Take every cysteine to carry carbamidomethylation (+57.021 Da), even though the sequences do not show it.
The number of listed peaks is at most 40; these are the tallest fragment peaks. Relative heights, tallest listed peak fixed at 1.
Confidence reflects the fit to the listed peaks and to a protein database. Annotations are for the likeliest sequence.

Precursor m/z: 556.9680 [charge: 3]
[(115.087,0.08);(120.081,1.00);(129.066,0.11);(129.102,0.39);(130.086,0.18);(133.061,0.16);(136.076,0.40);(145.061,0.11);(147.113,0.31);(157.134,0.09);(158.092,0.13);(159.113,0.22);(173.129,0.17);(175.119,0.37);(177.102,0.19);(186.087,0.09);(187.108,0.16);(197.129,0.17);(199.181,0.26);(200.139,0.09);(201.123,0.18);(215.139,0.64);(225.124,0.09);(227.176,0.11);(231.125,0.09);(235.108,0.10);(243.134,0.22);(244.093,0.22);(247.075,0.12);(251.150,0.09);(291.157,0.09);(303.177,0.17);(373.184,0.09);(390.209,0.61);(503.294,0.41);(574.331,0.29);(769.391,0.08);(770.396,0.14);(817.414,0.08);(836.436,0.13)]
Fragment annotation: none made
Matches: no reliable match

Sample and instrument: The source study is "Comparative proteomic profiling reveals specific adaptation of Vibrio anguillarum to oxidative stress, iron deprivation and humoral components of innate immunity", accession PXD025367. The biological material was derived from Vibrio anguillarum. Digestion: trypsin. Instrument: Q Exactive; fragmentation: HCD.